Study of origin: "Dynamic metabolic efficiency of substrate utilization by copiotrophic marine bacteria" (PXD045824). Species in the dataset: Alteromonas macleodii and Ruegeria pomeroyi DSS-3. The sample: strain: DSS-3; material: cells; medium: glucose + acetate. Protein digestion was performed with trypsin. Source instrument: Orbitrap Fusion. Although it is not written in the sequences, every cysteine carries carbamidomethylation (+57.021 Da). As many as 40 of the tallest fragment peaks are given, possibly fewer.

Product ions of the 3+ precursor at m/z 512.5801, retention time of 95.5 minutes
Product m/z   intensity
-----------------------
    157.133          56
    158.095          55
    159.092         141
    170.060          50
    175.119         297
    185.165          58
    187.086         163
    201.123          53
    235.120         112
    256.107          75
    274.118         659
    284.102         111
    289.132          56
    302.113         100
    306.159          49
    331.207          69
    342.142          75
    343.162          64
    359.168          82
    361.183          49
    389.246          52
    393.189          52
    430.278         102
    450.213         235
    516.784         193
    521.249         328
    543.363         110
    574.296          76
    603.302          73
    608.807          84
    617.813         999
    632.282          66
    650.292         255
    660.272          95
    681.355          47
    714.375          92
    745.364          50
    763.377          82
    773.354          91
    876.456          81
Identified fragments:
mz,ion
175.119,y1
306.159,y2
393.189,y3
450.213,y4
521.249,y5
650.292,y6
763.377,y7
876.456,y8
516.784,y9++
574.296,y10++
617.813,y11++
302.113,b2
660.272,b5
773.354,b6
289.132,y2-NH3
632.282,y6-H2O
745.364,y7-H2O
608.807,y11-H2O++
284.102,b2-H2O
274.118,a2
359.168,internal SDR
159.092,imm. W
Sequence: DWSDRLLEAGSMR (confidence 99%)
Mods: none
Molecular formula: C64H102N20O22S
Calculated monoisotopic mass: 1534.7198 Da
Precursor error: -0.9 ppm
Matched intensity: 76%
Species: Ruegeria pomeroyi
Order not fixed by the main ion series: D1-W2